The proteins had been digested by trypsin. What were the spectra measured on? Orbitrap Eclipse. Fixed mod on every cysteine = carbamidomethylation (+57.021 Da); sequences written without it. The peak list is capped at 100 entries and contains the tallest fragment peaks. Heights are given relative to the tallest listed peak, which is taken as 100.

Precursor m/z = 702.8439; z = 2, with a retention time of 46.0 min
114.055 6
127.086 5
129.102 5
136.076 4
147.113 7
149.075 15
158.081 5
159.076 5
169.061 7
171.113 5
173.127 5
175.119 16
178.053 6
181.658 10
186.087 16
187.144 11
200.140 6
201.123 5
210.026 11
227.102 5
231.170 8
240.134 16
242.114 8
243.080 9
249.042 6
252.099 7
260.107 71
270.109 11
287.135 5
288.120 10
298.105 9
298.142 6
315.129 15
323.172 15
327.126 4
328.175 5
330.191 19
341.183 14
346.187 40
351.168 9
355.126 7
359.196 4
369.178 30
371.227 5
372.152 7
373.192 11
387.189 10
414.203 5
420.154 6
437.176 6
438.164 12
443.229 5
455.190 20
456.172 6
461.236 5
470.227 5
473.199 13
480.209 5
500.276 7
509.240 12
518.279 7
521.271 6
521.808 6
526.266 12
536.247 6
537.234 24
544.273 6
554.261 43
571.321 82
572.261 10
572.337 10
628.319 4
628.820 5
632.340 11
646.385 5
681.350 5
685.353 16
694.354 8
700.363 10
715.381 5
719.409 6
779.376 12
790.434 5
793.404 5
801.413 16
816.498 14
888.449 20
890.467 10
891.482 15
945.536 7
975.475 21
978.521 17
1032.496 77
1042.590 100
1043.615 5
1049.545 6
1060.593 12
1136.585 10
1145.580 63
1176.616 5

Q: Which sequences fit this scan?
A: MQIGSSTEPPTTR
Certainty: almost certain

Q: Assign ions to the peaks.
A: y1 = 175.119, b2-NH3 = 243.080, b2 = 260.107, b3 = 373.192, y5 = 571.321, y12-H2O 2+ = 628.319, y12-H2O 2+ isotope = 628.820, y6 = 700.363, y7 = 801.413, y8 = 888.449, y9 = 975.475, y10 = 1032.496, y11 = 1145.580

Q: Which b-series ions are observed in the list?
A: b2 and b3.

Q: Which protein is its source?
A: Trehalose monomycolate exporter MmpL3 (mmpL3, P9WJV5), residues 830 to 842.

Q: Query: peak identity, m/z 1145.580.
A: The peak at m/z 1145.580 belongs to y11, i.e. the last 11 residues (IGSSTEPPTTR), charge 1+.

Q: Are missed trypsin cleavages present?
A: No.